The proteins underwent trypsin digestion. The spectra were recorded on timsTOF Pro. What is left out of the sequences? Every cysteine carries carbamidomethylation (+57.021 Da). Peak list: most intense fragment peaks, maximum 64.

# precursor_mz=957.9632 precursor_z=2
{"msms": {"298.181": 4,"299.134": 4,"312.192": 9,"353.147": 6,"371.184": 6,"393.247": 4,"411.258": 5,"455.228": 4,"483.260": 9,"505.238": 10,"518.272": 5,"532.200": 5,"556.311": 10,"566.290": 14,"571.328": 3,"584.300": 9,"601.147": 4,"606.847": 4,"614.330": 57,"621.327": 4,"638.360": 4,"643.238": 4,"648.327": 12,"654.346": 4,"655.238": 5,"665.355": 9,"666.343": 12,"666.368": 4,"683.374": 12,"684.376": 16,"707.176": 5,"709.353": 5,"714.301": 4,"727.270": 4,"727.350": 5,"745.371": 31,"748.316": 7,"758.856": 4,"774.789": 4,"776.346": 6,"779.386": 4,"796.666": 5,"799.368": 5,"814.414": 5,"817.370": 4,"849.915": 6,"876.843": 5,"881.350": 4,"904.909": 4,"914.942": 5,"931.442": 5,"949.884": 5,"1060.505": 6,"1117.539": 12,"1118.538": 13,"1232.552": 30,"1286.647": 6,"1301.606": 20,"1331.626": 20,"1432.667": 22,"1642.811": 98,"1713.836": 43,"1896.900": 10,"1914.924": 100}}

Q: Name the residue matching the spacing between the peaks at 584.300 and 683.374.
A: The spacing of 99.074 matches valine (V), whose residue mass is 99.068.

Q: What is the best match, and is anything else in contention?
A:
1. SNAPITVDGTDVMPEVNR (very high)

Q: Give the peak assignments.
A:
1914.92  precursor+
1642.81  y15+
614.33  y5+
1713.84  y16+
745.37  y6+
1232.55  y11+
1432.67  y13+
1301.61  b13+
1331.63  y12+
566.29  b6-H2O+
1118.54  y10+ iso1
666.34  b7-NH3+
1117.54  y10+
683.37  b7+
556.31  a6+
584.30  b6+
312.19  internal PIT
665.36  b7-H2O+
483.26  b5+
353.15  b4-NH3+
1060.51  y9+
411.26  internal PITV
727.35  y6-H2O+

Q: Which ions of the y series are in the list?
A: y5, y6, y9, y10, y11, y12, y13, y15 and y16.

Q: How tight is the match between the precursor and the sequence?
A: Computed m/z 957.9649, giving -1.8 ppm error.

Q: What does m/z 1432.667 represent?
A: Ion y13+ is the peak at m/z 1432.667: the last 13 residues (TVDGTDVMPEVNR), charge 1+.

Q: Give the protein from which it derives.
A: Glucose-6-phosphate isomerase (gpia, A0A8D0AAB8, Sander lucioperca), residues 145 to 162.